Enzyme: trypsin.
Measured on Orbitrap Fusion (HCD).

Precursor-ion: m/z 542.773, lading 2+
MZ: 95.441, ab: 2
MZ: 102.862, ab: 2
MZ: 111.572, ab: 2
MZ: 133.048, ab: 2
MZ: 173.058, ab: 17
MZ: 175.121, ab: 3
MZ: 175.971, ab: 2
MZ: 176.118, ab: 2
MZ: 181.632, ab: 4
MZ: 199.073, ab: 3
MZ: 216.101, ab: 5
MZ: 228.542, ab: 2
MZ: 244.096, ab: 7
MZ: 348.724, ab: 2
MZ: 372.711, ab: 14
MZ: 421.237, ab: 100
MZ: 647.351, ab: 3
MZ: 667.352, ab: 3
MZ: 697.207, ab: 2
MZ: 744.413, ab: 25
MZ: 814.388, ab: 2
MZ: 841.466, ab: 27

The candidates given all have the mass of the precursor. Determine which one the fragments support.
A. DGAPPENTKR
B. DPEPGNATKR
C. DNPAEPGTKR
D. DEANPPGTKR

A, that is, DGAPPENTKR. Matching the b and y ions to the spectrum gives 8 for A, 1 for B, 1 for C and 1 for D.

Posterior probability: 0.98
What each peak is: 173.058 (b2+), 175.121 (y1+), 216.101 (a3+), 244.096 (b3+), 372.711 (y6++), 421.237 (y7++), 647.351 (y5+), 667.352 (int. PPENTK), 744.413 (y6+), 841.466 (y7+)